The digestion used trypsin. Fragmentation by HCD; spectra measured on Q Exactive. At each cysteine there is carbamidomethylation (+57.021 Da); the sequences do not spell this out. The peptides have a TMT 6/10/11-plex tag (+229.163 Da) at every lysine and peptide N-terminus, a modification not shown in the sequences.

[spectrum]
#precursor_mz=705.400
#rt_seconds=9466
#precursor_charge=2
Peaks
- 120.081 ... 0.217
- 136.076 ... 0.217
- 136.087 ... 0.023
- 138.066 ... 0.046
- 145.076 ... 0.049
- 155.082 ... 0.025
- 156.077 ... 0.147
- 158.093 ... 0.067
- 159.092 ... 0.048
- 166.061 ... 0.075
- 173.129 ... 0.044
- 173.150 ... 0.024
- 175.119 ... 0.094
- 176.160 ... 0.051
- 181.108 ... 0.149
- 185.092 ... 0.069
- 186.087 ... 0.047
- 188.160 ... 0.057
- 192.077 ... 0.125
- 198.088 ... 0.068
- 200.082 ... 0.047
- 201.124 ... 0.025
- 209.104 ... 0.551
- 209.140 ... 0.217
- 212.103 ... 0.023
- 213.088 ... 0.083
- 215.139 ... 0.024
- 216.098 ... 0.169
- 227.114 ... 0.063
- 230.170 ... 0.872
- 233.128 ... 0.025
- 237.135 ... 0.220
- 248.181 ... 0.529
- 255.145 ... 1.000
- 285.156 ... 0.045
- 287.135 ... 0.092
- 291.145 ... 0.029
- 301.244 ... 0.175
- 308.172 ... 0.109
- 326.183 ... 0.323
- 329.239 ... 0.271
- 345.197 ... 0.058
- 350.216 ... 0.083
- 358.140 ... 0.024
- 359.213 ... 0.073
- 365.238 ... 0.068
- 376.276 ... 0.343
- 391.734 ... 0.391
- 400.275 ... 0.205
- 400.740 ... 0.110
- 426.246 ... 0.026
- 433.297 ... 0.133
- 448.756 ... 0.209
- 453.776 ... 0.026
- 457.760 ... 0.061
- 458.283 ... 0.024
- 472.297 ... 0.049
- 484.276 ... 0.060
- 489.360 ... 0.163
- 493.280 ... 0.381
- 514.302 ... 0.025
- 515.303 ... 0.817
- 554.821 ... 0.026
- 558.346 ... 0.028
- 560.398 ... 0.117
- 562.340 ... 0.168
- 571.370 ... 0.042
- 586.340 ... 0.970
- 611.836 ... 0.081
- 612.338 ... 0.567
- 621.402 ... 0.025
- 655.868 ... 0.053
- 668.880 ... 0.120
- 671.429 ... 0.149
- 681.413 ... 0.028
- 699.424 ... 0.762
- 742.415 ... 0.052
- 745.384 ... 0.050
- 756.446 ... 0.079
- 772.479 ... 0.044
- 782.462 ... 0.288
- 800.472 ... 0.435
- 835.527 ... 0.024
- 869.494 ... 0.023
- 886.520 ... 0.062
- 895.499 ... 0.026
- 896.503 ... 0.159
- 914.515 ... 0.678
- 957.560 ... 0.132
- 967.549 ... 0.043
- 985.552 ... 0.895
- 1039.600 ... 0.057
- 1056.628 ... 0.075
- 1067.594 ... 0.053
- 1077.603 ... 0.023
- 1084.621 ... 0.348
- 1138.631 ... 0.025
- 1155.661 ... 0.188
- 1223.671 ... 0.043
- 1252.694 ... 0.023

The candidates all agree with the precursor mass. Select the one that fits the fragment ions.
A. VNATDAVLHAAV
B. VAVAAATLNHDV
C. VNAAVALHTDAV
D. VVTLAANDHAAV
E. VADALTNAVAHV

E, that is, VADALTNAVAHV.

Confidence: 99%
What each peak is: y2 (255.145) | y3 (326.183) | y9 (895.499) | b1 (329.239) | b2 (400.275) | b3 (515.303) | b4 (586.340) | b5 (699.424) | b6 (800.472) | b7 (914.515) | b8 (985.552) | b9 (1084.621) | b10 (1155.661) | y2-18 (237.135) | y3-18 (308.172) | b5-18 (681.413) | b6-18 (782.462) | b7-18 (896.503) | b8-18 (967.549) | b9-17 (1067.594) | b10-17 (1138.631) | a1 (301.244) | a4 (558.346) | a5 (671.429) | a6 (772.479) | a7 (886.520) | a8 (957.560) | a9 (1056.628) | internal-NA-28 (158.093) | internal-AH-28 (181.108) | internal-NA (186.087) | internal-TN-18 (198.088) | internal-AH (209.104) | internal-LT (215.139) | internal-TN (216.098) | internal-NAV (285.156) | internal-TNA (287.135) | cleaved tag (230.170)